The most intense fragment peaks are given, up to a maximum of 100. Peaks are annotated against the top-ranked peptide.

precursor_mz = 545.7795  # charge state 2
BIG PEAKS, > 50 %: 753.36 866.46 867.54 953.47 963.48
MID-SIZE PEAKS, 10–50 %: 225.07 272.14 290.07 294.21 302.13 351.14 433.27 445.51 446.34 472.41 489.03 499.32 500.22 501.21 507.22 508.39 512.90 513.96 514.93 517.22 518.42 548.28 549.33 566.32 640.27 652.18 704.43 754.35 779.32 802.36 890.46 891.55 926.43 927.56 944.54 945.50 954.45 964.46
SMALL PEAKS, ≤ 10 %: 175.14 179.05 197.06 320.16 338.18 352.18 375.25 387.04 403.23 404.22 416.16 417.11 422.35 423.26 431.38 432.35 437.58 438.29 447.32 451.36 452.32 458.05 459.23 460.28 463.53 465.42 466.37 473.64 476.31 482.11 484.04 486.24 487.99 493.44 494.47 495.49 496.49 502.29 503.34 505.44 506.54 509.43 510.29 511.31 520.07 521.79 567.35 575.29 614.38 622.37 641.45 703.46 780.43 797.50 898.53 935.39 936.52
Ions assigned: 294.21 is y2; 351.14 is y3; 438.29 is y4; 640.27 is y6; 753.36 is y7; 866.46 is y8; 953.47 is y9; 225.07 is b2; 338.18 is b3; 451.36 is b4; 566.32 is b5; 797.50 is b8; 944.54 is b9; 507.22 is y5-H2O; 320.16 is b3-H2O; 433.27 is b4-H2O; 548.28 is b5-H2O; 779.32 is b8-H2O; 926.43 is b9-H2O; 197.06 is a2; 423.26 is a4; 549.33 is b5-H2O iso1; 567.35 is b5 iso1; 641.45 is y6 iso1; 754.35 is y7 iso1; 780.43 is b8-H2O iso1; 867.54 is y8 iso1; 927.56 is b9-H2O iso1; 945.50 is b9 iso1; 954.45 is y9 iso1
Candidate: HSLIDSSGFK (confidence 99%)
Mass error: -0.9 ppm; Explained intensity: 51%; Protein's organism: Mesomycoplasma hyopneumoniae; Order not fixed by the main ion series: none

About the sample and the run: Organisms in this study: Mesomycoplasma hyopneumoniae 232 and Mycoplasma feriruminatoris. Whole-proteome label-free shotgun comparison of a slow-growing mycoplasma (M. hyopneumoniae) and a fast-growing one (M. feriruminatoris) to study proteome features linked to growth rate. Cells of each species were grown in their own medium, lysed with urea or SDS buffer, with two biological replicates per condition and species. The sample: strain: 232; material: cells; medium: Hayflick medium without glucose with 0.5% sodium pyruvate; time: 48 h growth. Digestion was done with trypsin. Fragmentation was carried out by CID, with LTQ Orbitrap Velos as the instrument. MS2 resolution: low (0.5 m/z tolerance).